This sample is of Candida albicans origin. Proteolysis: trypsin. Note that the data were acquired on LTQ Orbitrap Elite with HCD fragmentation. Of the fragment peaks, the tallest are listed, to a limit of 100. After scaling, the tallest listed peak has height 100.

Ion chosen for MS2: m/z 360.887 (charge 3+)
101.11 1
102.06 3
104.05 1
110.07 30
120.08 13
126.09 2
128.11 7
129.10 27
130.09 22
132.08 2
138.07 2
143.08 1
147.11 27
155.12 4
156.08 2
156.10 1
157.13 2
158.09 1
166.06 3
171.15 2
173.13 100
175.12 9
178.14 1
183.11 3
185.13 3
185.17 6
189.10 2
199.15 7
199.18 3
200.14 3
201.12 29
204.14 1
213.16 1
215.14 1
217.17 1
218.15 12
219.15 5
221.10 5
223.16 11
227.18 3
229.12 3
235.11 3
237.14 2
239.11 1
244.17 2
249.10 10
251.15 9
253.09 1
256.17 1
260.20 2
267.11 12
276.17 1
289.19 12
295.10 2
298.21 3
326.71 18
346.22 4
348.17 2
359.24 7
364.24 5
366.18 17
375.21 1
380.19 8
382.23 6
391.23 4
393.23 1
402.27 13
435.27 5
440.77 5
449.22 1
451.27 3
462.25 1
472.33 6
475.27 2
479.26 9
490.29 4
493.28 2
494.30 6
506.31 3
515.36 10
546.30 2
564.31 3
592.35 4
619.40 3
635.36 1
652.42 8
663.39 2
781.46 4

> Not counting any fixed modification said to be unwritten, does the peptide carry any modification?
No, none to report.

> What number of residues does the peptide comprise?
It has 10 residues.

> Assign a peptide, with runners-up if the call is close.
SLVEHIIAAK
Reliability: confident, 99%
Also possible: -

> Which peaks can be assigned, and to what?
a(2) 173.13, H immonium 110.07, b(2) 201.12, y(1)-H2O 129.10, y(1) 147.11, y(1)-NH3 130.09, y(6)^2+ 326.71, internal VEH 366.18, y(4) 402.27, y(3) 289.19, internal EH 267.11, y(2) 218.15, internal HI-CO 223.16, y(5) 515.36, internal EH-H2O 249.10, internal HI 251.15, internal LVEH 479.26, y(6) 652.42, internal EHI 380.19, y(7)-H2O^2+ 382.23, internal LV-CO 185.17, y(8)^2+ 440.77, internal HIIA 435.27, internal HII 364.24, y(7) 781.46, y(7)^2+ 391.23, E immonium 102.06, internal VE 229.12, internal II 227.18, internal IIA 298.21, y(2)-H2O 200.14, internal II-CO 199.18, internal IA 185.13, b(2)-H2O 183.11, internal IA-CO 157.13, internal VEH-H2O 348.17, internal EHII 493.28, internal LV 213.16, internal IAA 256.17, internal AA 143.08, internal EH-CO 239.11, K immonium 101.11

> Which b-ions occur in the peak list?
b2.

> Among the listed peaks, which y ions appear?
y1, y2, y3, y4, y5, y6, y7 and y8.

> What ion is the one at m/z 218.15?
m/z 218.15 is due to y(2), that is, the last 2 residues (AK), charge 1+.